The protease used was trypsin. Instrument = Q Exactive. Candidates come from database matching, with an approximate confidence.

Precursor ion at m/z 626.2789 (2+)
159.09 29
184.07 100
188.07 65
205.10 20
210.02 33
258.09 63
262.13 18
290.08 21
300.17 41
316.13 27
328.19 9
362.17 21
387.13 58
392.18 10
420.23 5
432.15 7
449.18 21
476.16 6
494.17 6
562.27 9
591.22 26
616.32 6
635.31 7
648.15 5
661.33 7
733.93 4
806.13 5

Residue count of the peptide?
Its length is 9 residues.

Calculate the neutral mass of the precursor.
Subtract 1.00728 from the m/z and multiply the result by 2: 1250.543 Da.

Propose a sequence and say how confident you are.
  LWFDVPC(cam)EW, probability 99%

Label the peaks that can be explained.
imm. W (159.09); y1 (205.10); b2 (300.17); y2-H2O (316.13); int. FDV (362.17); int. PC(cam)E (387.13); int. WFD (449.18); y3-H2O (476.16); y3 (494.17); b4 (562.27); y4 (591.22); b5 (661.33)

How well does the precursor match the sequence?
Since the calculated m/z is 626.2788, the error works out to +0.2 ppm.

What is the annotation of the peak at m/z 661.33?
m/z 661.33 is labelled b5, which refers to the first 5 residues (LWFDV), charge 1+.